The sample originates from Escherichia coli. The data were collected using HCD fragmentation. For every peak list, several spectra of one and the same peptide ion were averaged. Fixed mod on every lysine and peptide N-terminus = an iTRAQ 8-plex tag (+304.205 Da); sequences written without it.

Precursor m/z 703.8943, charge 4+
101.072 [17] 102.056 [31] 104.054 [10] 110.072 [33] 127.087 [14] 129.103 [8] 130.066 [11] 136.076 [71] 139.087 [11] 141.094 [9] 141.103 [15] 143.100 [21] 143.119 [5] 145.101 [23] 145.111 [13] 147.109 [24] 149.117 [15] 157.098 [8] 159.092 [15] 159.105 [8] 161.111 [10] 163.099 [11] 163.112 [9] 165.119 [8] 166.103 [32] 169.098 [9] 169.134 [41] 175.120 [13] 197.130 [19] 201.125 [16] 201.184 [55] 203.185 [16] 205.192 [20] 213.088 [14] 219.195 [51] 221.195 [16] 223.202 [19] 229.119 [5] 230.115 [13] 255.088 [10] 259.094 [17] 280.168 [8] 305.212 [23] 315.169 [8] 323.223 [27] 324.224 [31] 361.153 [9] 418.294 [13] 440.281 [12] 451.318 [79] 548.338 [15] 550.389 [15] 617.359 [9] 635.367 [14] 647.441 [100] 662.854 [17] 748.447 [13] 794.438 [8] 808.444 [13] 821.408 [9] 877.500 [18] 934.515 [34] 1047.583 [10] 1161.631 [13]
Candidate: SGVSLEGINYLDGGISDAIPVK, fairly confident
Modified residues: only the fixed ones
Formula: C111[13C]14H206N30[15N]2O40
Calculated monoisotopic mass: 2811.5479 Da
Taxon: Escherichia coli
Ions assigned: y3 = 647.441, y1 = 451.318, immonium Y = 136.076, b7 = 934.515, immonium E = 102.056, y3^2 = 324.224, intact tag = 305.212, b6 = 877.500, y2 = 550.389, b3 = 548.338, b4 = 635.367, b5 = 748.447, b9 = 1161.631, b8 = 1047.583, b4-H2O = 617.359, internal-GGIS = 315.169